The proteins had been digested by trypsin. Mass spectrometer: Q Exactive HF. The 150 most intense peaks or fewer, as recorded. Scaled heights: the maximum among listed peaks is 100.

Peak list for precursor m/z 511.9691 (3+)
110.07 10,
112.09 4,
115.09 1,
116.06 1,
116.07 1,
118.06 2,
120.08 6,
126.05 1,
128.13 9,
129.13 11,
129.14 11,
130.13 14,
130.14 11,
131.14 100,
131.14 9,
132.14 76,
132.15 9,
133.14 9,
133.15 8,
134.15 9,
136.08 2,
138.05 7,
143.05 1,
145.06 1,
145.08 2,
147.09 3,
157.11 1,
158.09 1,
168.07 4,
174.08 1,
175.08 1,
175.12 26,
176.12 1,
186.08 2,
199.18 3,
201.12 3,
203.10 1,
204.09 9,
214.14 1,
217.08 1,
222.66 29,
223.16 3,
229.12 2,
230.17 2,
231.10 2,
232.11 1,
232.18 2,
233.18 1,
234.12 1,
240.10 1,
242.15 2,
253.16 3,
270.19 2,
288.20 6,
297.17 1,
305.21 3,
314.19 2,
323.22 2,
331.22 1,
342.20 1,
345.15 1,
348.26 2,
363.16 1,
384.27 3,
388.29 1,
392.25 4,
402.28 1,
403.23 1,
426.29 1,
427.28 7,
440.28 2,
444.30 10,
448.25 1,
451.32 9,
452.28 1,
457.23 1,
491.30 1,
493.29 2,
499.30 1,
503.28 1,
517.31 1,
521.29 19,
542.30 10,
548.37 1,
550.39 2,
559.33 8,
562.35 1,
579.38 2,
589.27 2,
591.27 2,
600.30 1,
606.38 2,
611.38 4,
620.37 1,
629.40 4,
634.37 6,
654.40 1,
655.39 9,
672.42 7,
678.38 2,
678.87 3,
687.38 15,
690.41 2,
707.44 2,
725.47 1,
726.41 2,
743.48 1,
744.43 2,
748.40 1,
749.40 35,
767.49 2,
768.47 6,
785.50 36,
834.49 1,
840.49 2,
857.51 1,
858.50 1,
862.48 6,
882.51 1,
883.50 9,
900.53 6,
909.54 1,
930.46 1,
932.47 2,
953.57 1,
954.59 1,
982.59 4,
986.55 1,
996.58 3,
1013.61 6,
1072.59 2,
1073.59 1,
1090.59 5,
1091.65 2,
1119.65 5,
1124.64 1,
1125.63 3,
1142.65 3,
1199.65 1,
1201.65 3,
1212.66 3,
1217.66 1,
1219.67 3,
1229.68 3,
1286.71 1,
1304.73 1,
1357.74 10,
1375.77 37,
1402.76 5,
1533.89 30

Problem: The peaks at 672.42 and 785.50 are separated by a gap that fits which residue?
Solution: The separation is 113.08, consistent with leucine or isoleucine (L/I) at residue mass 113.08.

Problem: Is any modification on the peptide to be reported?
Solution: Yes, the peptide carries a TMTpro tag on the N-terminus.

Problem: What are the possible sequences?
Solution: [TMTpro]-SEIDLLDIRR
Certainty: 0.99

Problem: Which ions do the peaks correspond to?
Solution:
ion	m/z
reporter ion	131.14
reporter ion	132.14
y6	785.50
b4	749.40
prec	1533.89
y3^2	222.66
y1	175.12
b2	521.29
reporter ion	130.13
reporter ion	129.14
reporter ion	129.13
reporter ion	130.14
y4-17	542.30
y3	444.30
y7-17	883.50
reporter ion	128.13
reporter ion	133.14
reporter ion	134.15
reporter ion	131.14
y5-17	655.39
reporter ion	132.15
reporter ion	133.15
y4	559.33
y5	672.42
y3-17	427.28
y8	1013.61
y6-17	768.47
b5	862.48
y7	900.53
b3	634.37
b7	1090.59
b1	392.25
R-17 immonium	112.09
y8-17	996.58
intact tag	305.21
y9-17	1125.63
y3^2 13C	223.16
y9	1142.65
ID-28 internal	201.12
a2	493.29
ID internal	229.12
b7-18	1072.59
y2-17	314.19
IR internal	270.19
y6-18	767.49
a3	606.38
IDL internal	342.20
y1-17	158.09
a5	834.49
y1-18	157.11
b2-18	503.28
b7-18 13C	1073.59
DLLD internal	457.23
y2	331.22
y3-17^2	214.14
y9-18	1124.64
y3-18	426.29
y7-18	882.51
y5-18	654.40
y1 13C	176.12

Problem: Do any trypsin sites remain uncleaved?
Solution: 1, on the C-terminal side of R9.